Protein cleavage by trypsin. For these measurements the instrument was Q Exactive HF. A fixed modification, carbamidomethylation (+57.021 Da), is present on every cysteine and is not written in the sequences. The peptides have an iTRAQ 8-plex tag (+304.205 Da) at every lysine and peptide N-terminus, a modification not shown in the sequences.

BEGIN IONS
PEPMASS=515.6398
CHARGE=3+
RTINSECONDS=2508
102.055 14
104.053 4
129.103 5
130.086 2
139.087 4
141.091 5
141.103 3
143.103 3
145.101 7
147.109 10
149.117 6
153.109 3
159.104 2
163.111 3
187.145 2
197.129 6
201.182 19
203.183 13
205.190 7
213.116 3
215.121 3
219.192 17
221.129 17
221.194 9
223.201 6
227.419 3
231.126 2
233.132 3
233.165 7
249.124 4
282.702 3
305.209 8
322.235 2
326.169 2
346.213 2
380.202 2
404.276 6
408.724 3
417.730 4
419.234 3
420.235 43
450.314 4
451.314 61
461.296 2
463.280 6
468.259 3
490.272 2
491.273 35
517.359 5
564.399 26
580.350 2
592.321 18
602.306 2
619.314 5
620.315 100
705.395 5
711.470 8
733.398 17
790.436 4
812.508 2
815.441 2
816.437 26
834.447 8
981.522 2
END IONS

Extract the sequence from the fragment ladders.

From precursor m/z 515.6398 and charge 3+, the neutral mass comes to 1543.898 Da.

From the C-terminus, the y series, with water plus one proton (19.018) as its origin:
y1 451.314: +432.296 = K(+304.21)
y2 564.399: +113.085 = L/I
y3 711.470: +147.071 = F
y4 812.508: +101.038 = T
Subtracting the last y ion from MH+: 732.40 = a gap that this step does not resolve

b fragments, read from the N-terminus, starting with one proton (1.007):
b1 420.235: +419.228 = D with the terminal +304.21
b2 491.273: +71.038 = A
b3 620.315: +129.042 = E
b4 733.398: +113.083 = L/I
b5 834.447: +101.049 = T
b6 981.522: +147.075 = F
Beyond the last b ion, up to the whole peptide (MH+, less water): 545.37 = a gap that fits K(+304.21) + L/I (order open)

It matches DAEITFIK, which is 1543.907 Da by calculation. The mass differences alone cannot distinguish L from I.

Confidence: very high, 99%
Annotation:
E immonium: 102.055
y2 2+: 282.702
intact tag: 305.209
b1: 420.235
y1: 451.314
a2: 463.280
b2: 491.273
y2: 564.399
a3: 592.321
b3-H2O: 602.306
b3: 620.315
y3: 711.470
b4: 733.398
y4: 812.508
b5-H2O: 816.437
b5: 834.447
b6: 981.522